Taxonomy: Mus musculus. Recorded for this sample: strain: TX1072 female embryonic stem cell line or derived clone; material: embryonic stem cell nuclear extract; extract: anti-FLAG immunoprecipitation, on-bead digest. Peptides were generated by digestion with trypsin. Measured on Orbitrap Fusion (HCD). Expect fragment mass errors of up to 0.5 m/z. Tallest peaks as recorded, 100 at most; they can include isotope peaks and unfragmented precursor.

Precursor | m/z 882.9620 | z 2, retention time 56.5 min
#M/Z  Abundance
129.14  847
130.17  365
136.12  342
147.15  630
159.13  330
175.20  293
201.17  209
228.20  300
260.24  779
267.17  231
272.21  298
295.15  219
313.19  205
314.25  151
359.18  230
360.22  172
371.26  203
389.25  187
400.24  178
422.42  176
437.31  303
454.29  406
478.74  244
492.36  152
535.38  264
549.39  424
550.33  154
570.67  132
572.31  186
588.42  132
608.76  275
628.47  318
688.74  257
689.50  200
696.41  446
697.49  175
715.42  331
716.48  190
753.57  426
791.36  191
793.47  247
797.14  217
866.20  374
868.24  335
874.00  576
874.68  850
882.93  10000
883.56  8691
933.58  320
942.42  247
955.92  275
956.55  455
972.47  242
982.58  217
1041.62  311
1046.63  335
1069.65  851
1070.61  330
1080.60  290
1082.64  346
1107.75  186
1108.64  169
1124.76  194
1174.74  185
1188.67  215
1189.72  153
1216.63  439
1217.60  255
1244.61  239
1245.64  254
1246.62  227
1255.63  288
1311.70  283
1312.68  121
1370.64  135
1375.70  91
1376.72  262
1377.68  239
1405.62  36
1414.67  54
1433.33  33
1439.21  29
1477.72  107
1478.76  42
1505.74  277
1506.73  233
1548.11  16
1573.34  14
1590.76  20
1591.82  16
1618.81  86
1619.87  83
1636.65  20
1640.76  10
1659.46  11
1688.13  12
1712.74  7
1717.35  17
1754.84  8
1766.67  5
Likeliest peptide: SPLRPQNYLFGCELK 0.99
Modified residues: none; Calculated monoisotopic mass: 1763.9029 Da; Intensity explained: 26%; Bonds covered: 9 of 14; Peptide ends: one end was not made by the enzyme; Order not fixed by the main ion series: S1-R4, P5-N7
Marked peaks: 129.14 y1-H2O, 136.12 immonium Y, 147.15 y1, 260.24 y2, 371.26 y3-H2O, 389.25 y3, 437.31 b4-NH3, 454.29 b4, 492.36 y4, 535.38 b9++, 549.39 y5, 550.33 y5 iso1, 696.41 y6, 697.49 y6 iso1, 753.57 b13++, 793.47 b7, 874.00 p-H2O++, 956.55 b8, 972.47 y8, 1069.65 b9, 1070.61 b9 iso1, 1188.67 a10, 1216.63 b10, 1217.60 b10 iso1, 1311.70 y11, 1312.68 y11 iso1, 1376.72 b12, 1377.68 b12 iso1, 1505.74 b13, 1506.73 b13 iso1, 1590.76 a14, 1618.81 b14, 1619.87 b14 iso1